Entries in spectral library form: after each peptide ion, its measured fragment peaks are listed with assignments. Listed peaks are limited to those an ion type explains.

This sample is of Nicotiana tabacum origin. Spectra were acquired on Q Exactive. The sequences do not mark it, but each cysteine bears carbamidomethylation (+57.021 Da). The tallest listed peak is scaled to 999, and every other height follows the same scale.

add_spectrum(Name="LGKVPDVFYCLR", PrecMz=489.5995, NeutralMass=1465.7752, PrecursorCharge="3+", MZ=np.array([120.081,133.044,136.076,143.118,158.092,171.112,175.119,186.123,213.086,246.124,271.176,274.121,283.143,284.151,285.192,288.203,299.207,305.681,306.151,311.137,312.155,324.100,370.280,379.686,380.265,398.275,431.205,440.247,448.233,459.220,471.169,535.259,592.342,594.268,610.354,611.292,638.328,681.428,691.414,709.423,758.363,856.491,857.429,972.452,1069.512]), I=np.array([999,27,375,13,14,14,128,111,75,26,36,14,90,17,66,93,79,62,62,28,98,42,17,20,47,243,49,16,443,21,18,32,19,24,284,781,13,42,29,203,411,32,48,21,115]), ion=["immonium F","immonium C(cam)","immonium Y","a_2","y_1-NH3","b_2","y_1","internal GK","internal PD","internal CL-CO","y_2-NH3","internal CL","internal FY-CO","internal FY-CO iso1","internal GKV","y_2","b_3","b_6 2+","y_4 2+","internal FY","internal VPD","internal YC","a_4","y_5 2+","b_4-H2O","b_4","y_3-NH3","internal KVPD","y_3","internal PDVF","internal FYC","y_8 2+","b_6-H2O","y_4-NH3","b_6","y_4","b_11-NH3 2+","a_7","b_7-H2O","b_7","y_5","b_8","y_6","y_7","y_8"])
Est. probability: 99%

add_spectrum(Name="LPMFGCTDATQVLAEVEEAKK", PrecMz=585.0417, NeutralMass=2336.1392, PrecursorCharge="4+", MZ=np.array([173.092,183.149,185.128,185.164,187.071,199.070,200.139,201.086,201.105,211.144,212.102,213.159,217.081,218.059,228.133,229.100,229.118,230.113,270.108,275.207,283.140,288.116,293.661,301.151,314.170,329.180,342.183,346.244,352.202,376.167,400.217,429.195,433.190,452.242,457.276,461.257,475.286,489.252,508.784,518.280,546.277,558.318,593.217,604.330,613.341,613.837,622.347,672.871,678.308,699.386,703.397,706.304,708.396,765.900,789.335,814.427,832.439,903.476,922.377,993.419,1016.559,1076.452,1115.629]), I=np.array([97,161,114,218,60,73,254,130,133,205,94,139,173,60,130,155,48,480,77,142,105,73,72,111,73,215,163,178,92,143,92,51,154,243,64,116,215,201,285,76,239,258,53,462,303,386,161,266,73,91,422,224,153,81,65,79,484,999,354,117,827,53,359]), ion=["internal AT","a_2","internal LA","internal VL-CO","internal DA","internal TD-H2O","internal AK","internal AE","internal PM-CO","b_2","internal TQ-H2O","internal VL","internal TD","internal GC","internal QV","internal PM","internal EV","internal TQ","internal TDA-H2O","y_2","internal ATQ-H2O","internal TDA","y_5-H2O 2+","internal ATQ","internal LAE","internal TQV","b_3","y_3","y_6 2+","internal PMF","internal ATQV","internal AEVE","internal PMFG","y_8 2+","y_4-H2O","a_4","y_4","b_4","y_9 2+","a_5","b_5","y_10 2+","internal PMFGC","y_5","y_11-H2O 2+","y_11-NH3 2+","y_11 2+","y_12 2+","a_6","y_13-H2O 2+","y_6","b_6","y_13 2+","y_14 2+","b_7-H2O","y_7-H2O","y_7","y_8","b_8","b_9","y_9","b_10-H2O","y_10"])
Est. probability: 99%